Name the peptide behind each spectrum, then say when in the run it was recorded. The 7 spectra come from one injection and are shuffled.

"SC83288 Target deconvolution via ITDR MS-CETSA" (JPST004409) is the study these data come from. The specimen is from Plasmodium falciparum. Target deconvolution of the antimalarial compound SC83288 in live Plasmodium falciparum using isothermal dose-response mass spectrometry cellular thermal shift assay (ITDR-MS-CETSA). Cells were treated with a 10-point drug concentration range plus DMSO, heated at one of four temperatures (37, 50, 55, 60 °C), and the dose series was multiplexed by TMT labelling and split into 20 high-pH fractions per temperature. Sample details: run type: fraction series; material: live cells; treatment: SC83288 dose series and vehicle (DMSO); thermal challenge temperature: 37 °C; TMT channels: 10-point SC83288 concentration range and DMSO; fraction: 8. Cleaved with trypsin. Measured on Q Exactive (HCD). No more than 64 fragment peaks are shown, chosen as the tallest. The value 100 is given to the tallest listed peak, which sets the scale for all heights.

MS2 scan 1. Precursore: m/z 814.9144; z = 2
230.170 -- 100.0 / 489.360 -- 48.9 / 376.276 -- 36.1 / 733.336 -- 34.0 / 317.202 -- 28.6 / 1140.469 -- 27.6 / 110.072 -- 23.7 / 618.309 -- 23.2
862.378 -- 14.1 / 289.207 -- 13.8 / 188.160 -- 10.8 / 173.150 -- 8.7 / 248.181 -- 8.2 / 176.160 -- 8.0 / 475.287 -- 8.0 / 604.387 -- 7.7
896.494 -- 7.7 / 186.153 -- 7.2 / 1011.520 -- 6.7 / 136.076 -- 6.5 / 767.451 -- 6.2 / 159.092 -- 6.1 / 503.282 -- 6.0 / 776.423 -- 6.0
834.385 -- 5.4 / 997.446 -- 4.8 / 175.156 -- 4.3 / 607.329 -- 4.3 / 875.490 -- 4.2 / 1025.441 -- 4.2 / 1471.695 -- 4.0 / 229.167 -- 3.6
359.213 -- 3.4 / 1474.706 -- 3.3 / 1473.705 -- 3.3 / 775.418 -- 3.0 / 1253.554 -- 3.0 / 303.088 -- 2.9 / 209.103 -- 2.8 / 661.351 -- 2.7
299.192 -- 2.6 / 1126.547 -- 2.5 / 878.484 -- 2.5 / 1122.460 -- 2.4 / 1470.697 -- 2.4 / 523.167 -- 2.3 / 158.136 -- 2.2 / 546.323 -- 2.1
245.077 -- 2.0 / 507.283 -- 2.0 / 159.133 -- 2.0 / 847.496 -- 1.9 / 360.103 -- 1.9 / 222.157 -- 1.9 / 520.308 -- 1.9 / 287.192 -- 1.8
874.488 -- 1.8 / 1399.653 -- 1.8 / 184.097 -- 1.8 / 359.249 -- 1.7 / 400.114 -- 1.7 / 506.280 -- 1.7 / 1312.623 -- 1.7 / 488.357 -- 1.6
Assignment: (tmt)-SWDDEYDIK(tmt)
Certainty: near certain, 99%
Peak assignments: y1 376.276, y2 489.360, y3 604.387, y4 767.451, y5 896.494, y6 1011.520, y7 1126.547, y8 1312.623, b1 317.202, b2 503.282, b3 618.309, b4 733.336, b5 862.378, b6 1025.441, b7 1140.469, b8 1253.554, y1-17 359.249, y5-18 878.484, b7-18 1122.460, a1 289.207, a2 475.287, a5 834.385, a6 997.446, internal-DE 245.077, internal-DDE 360.103, internal-DDEY 523.167, immonium Y 136.076, immonium W 159.092, intact tag 230.170
Elution time: 46.4 minutes

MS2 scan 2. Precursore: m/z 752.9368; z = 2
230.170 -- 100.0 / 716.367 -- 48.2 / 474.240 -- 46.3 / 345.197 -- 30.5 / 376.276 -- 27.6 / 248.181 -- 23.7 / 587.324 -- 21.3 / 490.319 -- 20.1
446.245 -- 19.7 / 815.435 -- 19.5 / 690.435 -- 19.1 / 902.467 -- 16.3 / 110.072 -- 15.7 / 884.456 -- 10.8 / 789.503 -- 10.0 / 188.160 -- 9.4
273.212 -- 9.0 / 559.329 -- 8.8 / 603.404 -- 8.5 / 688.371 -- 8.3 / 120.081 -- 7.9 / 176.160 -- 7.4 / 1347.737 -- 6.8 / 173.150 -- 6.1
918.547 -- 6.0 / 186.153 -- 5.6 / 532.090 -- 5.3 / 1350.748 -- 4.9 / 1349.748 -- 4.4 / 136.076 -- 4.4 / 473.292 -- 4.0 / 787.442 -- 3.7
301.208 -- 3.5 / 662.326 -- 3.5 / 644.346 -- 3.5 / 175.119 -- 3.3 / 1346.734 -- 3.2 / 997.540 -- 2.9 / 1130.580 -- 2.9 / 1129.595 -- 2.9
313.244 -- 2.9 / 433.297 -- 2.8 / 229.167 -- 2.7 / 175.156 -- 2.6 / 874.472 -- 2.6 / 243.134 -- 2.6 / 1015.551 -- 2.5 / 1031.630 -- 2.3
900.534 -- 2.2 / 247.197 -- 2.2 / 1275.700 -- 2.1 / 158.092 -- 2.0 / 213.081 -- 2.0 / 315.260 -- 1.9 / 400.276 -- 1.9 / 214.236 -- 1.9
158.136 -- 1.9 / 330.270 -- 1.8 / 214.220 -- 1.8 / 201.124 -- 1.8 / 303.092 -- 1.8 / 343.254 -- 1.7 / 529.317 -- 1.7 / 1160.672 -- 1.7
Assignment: (tmt)-DEIEVSINK(tmt)
Certainty: near certain, 99%
Peak assignments: y1 376.276, y2 490.319, y3 603.404, y4 690.435, y5 789.503, y6 918.547, y7 1031.630, y8 1160.672, b1 345.197, b2 474.240, b3 587.324, b4 716.367, b5 815.435, b6 902.467, b7 1015.551, b8 1129.595, y2-17 473.292, y6-18 900.534, b6-18 884.456, b7-18 997.540, a2 446.245, a3 559.329, a4 688.371, a5 787.442, a6 874.472, internal-SI 201.124, internal-EI 243.134, intact tag 230.170
Elution time: 43.7 minutes

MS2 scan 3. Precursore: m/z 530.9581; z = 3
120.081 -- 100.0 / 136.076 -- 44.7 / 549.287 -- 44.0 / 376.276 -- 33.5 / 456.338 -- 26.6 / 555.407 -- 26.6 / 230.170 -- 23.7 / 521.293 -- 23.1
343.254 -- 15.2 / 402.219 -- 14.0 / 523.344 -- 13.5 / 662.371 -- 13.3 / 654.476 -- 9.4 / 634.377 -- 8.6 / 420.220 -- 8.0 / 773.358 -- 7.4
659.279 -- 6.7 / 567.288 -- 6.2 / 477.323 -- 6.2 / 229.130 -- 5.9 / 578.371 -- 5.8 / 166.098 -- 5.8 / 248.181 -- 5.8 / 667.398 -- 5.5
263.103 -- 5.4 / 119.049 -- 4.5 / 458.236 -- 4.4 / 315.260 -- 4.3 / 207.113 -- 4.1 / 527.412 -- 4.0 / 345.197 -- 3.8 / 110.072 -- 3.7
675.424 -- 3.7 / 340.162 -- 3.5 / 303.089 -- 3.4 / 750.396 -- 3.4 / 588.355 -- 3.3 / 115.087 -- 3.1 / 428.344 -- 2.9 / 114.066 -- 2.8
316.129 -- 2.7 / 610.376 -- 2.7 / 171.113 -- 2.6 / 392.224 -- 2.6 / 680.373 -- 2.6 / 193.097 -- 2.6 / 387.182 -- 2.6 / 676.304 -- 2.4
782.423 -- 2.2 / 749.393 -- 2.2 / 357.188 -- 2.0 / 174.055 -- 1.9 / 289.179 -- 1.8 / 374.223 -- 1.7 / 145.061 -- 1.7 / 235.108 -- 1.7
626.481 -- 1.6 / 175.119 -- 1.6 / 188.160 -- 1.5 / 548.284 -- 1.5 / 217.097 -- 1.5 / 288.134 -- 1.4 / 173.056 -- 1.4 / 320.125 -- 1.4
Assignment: (tmt)-DGFIFDGSFK(tmt)
Certainty: near certain, 99%
Peak assignments: y1 376.276, y2 523.344, y3 610.376, y4 667.398, y5 782.423, b1 345.197, b2 402.219, b3 549.287, b4 662.371, a2 374.223, a3 521.293, a4 634.377, internal-GS 145.061, internal-DG 173.056, internal-SF-28 207.113, internal-SF-18 217.097, internal-SF 235.108, internal-FD 263.103, internal-FDG 320.125, immonium F 120.081, intact tag 230.170
Elution time: 57.3 minutes

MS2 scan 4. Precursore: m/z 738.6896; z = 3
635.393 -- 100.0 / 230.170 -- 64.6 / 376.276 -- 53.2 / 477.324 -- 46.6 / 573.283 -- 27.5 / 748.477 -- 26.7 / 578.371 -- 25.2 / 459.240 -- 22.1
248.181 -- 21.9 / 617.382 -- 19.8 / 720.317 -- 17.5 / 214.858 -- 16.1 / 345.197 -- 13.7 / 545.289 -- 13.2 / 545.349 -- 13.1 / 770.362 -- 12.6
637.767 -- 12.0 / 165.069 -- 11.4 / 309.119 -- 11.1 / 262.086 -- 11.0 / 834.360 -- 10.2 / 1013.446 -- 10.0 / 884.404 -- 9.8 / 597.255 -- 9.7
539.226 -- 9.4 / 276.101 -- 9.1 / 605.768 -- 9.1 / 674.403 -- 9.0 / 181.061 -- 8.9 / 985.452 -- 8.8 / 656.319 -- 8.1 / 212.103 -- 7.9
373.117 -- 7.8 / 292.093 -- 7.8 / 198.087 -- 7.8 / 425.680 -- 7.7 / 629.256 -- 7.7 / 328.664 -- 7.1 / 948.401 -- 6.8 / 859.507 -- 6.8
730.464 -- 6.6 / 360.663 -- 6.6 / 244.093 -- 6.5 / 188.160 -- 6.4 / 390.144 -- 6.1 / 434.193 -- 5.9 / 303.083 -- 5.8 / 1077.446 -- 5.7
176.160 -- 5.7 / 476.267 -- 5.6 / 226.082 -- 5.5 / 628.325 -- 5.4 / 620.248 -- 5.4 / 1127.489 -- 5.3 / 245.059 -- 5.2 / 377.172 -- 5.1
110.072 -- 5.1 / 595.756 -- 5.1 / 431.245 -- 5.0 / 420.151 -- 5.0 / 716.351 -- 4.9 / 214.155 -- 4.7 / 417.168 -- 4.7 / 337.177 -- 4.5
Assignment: (tmt)-DNNM(ox)NNENM(ox)QLGTTK(tmt)
Certainty: near certain, 99%
Peak assignments: y1 376.276, y2 477.324, y3 578.371, y4 635.393, y5 748.477, b1 345.197, b2 459.240, b3 573.283, b4 720.317, b5 834.360, b6 948.401, b7 1077.446, y4-18 617.382, y5-18 730.464, y6-17 859.507, b4-64 656.319, b5-64 770.362, b6-64 884.404, b7-64 1013.446, b8-64 1127.489, a2 431.245, a3 545.289, internal-NE-18 226.082, internal-NE 244.093, internal-NM(ox) 262.086, internal-M(ox)Q 276.101, internal-NM(ox)Q 390.144, intact tag 230.170
Elution time: 29.2 minutes

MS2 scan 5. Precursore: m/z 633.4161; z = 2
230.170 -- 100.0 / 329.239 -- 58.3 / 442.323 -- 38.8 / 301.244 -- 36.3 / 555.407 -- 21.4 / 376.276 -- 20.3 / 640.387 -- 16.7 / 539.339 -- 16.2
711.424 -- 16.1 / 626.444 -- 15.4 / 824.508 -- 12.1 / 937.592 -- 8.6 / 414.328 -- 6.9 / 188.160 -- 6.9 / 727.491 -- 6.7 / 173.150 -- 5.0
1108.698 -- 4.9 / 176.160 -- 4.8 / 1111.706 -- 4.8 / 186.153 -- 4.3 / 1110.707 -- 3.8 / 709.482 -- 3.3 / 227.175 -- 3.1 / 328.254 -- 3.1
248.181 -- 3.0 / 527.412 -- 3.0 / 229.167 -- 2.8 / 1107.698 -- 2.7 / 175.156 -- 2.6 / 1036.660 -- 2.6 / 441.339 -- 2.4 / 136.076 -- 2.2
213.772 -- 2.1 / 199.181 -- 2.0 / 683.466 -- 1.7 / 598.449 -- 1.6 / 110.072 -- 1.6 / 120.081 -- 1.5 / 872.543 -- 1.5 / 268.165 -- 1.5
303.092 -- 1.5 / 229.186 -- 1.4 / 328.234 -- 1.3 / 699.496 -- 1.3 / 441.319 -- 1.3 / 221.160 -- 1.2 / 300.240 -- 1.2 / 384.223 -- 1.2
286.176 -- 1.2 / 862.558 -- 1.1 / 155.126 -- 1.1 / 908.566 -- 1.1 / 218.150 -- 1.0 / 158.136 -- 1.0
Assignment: (tmt)-VILATYK(tmt)
Certainty: near certain, 99%
Peak assignments: y1 376.276, y2 539.339, y3 640.387, y4 711.424, y5 824.508, y6 937.592, b1 329.239, b2 442.323, b3 555.407, b4 626.444, b5 727.491, b5-18 709.482, b6-18 872.543, a1 301.244, a2 414.328, a3 527.412, a4 598.449, a5 699.496, internal-IL-28 199.181, internal-IL 227.175, internal-LAT-18 268.165, internal-LAT 286.176, immonium Y 136.076, intact tag 230.170
Elution time: 46.2 minutes

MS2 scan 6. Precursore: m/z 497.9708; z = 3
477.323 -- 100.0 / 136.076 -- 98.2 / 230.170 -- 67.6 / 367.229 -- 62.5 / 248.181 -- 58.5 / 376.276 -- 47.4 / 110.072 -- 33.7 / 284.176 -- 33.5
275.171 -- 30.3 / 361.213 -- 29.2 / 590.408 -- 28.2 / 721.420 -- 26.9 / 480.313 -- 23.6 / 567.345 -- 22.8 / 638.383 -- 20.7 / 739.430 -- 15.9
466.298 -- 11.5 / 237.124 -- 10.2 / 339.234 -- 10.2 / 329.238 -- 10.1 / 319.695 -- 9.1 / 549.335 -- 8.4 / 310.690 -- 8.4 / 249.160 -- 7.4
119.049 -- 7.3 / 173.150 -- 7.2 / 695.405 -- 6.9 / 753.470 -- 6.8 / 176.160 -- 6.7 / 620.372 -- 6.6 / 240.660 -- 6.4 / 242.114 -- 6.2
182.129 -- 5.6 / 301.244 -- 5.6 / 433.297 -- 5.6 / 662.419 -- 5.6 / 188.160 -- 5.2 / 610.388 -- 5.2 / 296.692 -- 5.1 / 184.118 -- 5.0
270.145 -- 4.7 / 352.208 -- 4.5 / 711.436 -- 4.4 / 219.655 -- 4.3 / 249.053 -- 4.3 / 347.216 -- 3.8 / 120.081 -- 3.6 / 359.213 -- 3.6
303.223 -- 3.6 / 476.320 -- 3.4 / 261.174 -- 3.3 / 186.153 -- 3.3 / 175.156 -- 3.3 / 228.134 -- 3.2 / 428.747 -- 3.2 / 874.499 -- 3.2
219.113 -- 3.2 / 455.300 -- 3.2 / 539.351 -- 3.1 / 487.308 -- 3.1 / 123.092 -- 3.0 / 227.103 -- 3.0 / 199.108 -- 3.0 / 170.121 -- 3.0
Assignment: (tmt)-HLSATYITK(tmt)
Certainty: near certain, 99%
Peak assignments: y1 376.276, y2 477.323, y3 590.408, y4 753.470, b1 367.229, b1^2+ 184.118, b2 480.313, b2^2+ 240.660, b3 567.345, b3^2+ 284.176, b4 638.383, b4^2+ 319.695, b5 739.430, b3-18 549.335, b3-18^2+ 275.171, b4-18 620.372, b4-18^2+ 310.690, b5-18 721.420, b5-18^2+ 361.213, a1 339.234, a3 539.351, a4 610.388, a5 711.436, immonium H 110.072, immonium Y 136.076, intact tag 230.170
Elution time: 34.6 minutes

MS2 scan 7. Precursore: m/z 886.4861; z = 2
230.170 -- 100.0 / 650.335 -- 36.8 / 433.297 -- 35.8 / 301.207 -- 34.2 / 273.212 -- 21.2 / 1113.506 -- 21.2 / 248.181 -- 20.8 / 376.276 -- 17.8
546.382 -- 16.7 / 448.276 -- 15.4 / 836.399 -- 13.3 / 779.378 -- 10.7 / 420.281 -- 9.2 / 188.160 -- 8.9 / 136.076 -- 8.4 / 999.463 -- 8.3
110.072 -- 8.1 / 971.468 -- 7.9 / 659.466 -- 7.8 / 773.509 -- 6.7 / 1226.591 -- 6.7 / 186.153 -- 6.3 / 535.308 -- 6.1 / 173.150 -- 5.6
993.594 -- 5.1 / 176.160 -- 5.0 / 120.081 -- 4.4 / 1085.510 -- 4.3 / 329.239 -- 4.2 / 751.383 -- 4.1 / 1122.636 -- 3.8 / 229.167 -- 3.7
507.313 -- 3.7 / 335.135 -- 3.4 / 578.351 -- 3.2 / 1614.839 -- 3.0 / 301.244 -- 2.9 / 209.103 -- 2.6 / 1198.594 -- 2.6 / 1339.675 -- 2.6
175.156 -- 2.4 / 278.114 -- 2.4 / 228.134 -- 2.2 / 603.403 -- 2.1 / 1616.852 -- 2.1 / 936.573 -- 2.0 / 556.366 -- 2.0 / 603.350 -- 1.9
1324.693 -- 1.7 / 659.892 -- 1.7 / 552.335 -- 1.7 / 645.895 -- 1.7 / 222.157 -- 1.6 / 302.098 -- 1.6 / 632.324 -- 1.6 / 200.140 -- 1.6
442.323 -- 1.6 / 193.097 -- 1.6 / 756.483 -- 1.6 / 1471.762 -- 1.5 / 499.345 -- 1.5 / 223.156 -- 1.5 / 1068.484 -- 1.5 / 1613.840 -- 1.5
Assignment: (tmt)-AFSDEGYNLLGK(tmt)
Certainty: near certain, 99%
Peak assignments: y1 376.276, y2 433.297, y3 546.382, y4 659.466, y5 773.509, y6 936.573, y7 993.594, y8 1122.636, y10 1324.693, y11 1471.762, b1 301.207, b2 448.276, b3 535.308, b4 650.335, b5 779.378, b6 836.399, b7 999.463, b8 1113.506, b9 1226.591, b10 1339.675, y5-17 756.483, b4-18 632.324, a1 273.212, a2 420.281, a3 507.313, a5 751.383, a7 971.468, a8 1085.510, a9 1198.594, internal-NL-28 200.140, internal-NL 228.134, internal-YN 278.114, internal-DEG 302.098, internal-GYN 335.135, immonium F 120.081, immonium Y 136.076, intact tag 230.170
Elution time: 53.1 minutes